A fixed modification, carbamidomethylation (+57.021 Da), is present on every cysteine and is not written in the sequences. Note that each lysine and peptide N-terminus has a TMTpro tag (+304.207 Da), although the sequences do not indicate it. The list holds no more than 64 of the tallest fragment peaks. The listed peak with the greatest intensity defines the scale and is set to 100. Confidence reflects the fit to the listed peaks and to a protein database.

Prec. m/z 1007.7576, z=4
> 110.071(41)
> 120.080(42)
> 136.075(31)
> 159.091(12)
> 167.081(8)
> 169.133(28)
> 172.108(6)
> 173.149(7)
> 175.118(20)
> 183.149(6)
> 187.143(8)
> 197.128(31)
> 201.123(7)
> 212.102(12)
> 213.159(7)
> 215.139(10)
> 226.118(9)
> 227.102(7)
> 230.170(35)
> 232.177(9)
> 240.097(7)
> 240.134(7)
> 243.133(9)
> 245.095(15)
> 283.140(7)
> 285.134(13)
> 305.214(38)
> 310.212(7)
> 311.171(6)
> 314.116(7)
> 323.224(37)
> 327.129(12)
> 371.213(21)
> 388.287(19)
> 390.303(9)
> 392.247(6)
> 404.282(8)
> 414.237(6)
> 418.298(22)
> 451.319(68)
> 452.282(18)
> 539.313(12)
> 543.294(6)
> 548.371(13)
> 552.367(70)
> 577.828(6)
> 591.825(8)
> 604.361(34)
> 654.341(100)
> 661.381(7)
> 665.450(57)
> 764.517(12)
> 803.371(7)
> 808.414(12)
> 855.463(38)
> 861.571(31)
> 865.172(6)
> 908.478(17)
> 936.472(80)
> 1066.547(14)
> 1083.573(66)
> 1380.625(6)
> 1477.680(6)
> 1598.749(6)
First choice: FSDPGQPM(ox)SFVLEFHFEPNDYFTNPVLTK
Conf.: 0.90
Other candidates: none
PTMs: oxidation on M8
Error: +0.3 ppm
Matched intensity: 63%
Bond coverage: 10 of 28
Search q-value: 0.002
Protein match: Nucleosome assembly protein 1-like 4 (Nap1l4, Q78ZA7)
Residues: 195-223
Organism: Mus musculus
Precursor neutral mass: 4027.001 Da
Order not fixed by the main ion series: P4-G5, P7-N24
Ions assigned: [(110.071, "H immonium"), (120.080, "F immonium"), (136.075, "Y immonium"), (169.133, "int PV-CO"), (187.143, "int LT-CO"), (197.128, "int PV"), (212.102, "int PN"), (213.159, "int VL"), (215.139, "int LT"), (226.118, "int QP"), (227.102, "int EP"), (243.133, "int LE"), (245.095, "int PM(ox)"), (283.140, "int PGQ"), (285.134, "int FH"), (305.214, "cleaved tag"), (310.212, "int PVL"), (311.171, "int NPV"), (327.129, "int PND"), (451.319, "y1"), (452.282, "b1"), (539.313, "b2"), (552.367, "y2"), (654.341, "b3"), (665.450, "y3"), (764.517, "y4"), (808.414, "b5"), (861.571, "y5"), (908.478, "a6"), (936.472, "b6")]

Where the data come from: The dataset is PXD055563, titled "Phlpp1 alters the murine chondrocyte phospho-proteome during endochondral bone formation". The sample was prepared from Mus musculus. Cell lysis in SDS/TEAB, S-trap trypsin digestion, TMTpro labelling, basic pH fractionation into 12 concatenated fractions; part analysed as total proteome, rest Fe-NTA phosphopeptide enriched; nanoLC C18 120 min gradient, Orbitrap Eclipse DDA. Sample details: material: chondrocytes; extract: total protein (unenriched); fraction: 10. The protein sample was treated with trypsin for digestion.